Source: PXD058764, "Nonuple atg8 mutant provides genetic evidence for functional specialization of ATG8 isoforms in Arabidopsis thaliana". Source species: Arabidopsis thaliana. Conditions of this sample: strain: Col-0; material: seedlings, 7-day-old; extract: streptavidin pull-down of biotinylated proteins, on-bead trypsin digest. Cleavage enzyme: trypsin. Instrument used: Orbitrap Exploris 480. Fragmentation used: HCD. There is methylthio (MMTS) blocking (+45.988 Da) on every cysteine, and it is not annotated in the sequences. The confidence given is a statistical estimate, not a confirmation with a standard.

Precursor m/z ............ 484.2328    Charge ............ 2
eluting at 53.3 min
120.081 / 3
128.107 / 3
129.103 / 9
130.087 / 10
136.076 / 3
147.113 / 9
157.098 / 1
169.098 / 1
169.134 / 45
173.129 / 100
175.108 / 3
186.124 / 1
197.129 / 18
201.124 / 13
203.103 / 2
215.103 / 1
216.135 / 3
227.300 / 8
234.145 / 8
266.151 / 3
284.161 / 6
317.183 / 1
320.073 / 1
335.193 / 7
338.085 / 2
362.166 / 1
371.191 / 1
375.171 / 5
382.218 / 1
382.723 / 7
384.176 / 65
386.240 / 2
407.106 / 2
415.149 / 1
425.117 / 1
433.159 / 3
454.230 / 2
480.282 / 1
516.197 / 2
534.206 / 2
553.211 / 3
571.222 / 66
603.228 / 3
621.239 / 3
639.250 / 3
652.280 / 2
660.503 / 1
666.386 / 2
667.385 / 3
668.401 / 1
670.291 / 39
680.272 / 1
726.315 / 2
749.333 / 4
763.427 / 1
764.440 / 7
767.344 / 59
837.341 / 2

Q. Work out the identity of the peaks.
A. 147.113 y1 +K, 234.145 y2 +S, 335.193 y3 +T, 571.222 y5 +SC, 670.291 y6 +V, 767.344 y7 +P, 384.176 y7^2, 201.124 b2 +SL, 129.103 y1-H2O, 130.087 y1-NH3, 216.135 y2-H2O, 317.183 y3-H2O, 553.211 y5-H2O, 652.280 y6-H2O, 749.333 y7-H2O, 375.171 y7-H2O^2, 173.129 a2, 169.134 PV-CO internal, 197.129 PV internal, 266.151 PVS-H2O internal, 284.161 PVS internal, 320.073 SCT-H2O internal, 338.085 SCT internal, 425.117 SCTS internal, 433.159 PVSC internal, 534.206 PVSCT internal, 621.239 PVSCTS internal

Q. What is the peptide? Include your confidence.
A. SLPVSCTSK [99%]